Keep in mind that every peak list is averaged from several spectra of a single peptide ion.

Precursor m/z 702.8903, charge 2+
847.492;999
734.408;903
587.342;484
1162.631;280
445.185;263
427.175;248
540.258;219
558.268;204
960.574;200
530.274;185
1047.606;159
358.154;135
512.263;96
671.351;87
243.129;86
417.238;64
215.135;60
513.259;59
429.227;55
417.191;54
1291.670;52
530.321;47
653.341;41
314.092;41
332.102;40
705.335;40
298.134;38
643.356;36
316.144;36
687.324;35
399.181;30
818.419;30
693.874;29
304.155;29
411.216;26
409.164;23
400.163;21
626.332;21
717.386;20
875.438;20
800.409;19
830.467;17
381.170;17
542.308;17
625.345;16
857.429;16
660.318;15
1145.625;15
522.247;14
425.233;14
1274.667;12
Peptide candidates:
1) LEDSIIFGLLER (99%)
Source protein: Chorismate mutase 1, chloroplastic (CM1, B4FNK8) | Location: 77-88 | Residues the ladder does not order: E11-R12
Interpreted peaks:
y7: 847.49
y6: 734.41
y5: 587.34
y10: 1162.63
b4: 445.19
b4-H2O: 427.18
b5-H2O: 540.26
b5: 558.27
y8: 960.57
a5: 530.27
y9: 1047.61
b3: 358.15
b6: 671.35
b2: 243.13
y3: 417.24
a2: 215.14
int. DSII: 429.23
a4: 417.19
y11: 1291.67
y4: 530.32
b6-H2O: 653.34
int. EDS-H2O: 314.09
int. EDS: 332.10
int. DSI-H2O: 298.13
a6: 643.36
int. DSI: 316.14
b7: 818.42
prec-H2O++: 693.87
y2: 304.16
y6-NH3: 717.39
b8: 875.44
b7-H2O: 800.41
y7-NH3: 830.47
b8-H2O: 857.43

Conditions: This sample is of Zea mays origin. The method of fragmentation was CID.